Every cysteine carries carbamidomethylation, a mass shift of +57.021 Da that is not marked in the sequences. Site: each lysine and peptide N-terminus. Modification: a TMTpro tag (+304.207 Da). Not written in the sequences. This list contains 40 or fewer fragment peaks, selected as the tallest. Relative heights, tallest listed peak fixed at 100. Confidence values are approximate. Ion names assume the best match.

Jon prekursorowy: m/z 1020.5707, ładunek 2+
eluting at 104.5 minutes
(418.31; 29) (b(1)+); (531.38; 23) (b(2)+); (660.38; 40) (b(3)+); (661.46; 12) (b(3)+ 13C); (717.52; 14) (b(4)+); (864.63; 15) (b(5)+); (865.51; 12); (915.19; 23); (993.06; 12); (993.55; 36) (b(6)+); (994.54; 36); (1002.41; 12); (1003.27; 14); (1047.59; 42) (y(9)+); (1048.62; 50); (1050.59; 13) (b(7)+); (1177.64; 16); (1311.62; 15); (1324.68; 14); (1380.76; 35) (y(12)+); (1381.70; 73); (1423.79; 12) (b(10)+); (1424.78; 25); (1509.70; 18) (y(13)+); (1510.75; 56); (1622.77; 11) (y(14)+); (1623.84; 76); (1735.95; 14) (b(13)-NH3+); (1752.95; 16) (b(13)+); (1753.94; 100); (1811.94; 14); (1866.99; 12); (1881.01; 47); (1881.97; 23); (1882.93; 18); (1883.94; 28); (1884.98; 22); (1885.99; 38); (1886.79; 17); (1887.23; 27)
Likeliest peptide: LLEGFEGPYILTDLR (99%)
Formula: C89[13C]7H151N19[15N]2O27 | Calculated monoisotopic mass: 2039.1264 Da | Matched intensity: 30% | Bond coverage: 9 of 14 | Taxon: Streptomyces formicae | Precursor neutral mass: 2039.127 Da | Order not fixed by the main ion series: P8-I10, L11-D13, L14-R15

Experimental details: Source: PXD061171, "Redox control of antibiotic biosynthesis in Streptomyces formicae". organism=Streptomyces formicae. Conditions of this sample: material: whole-cell biomass; medium: SFM agar; time: 5 days growth. The proteins underwent trypsin digestion. The spectra come from Orbitrap Eclipse, and fragmentation was by CID. Fragment tolerance: 0.5 m/z.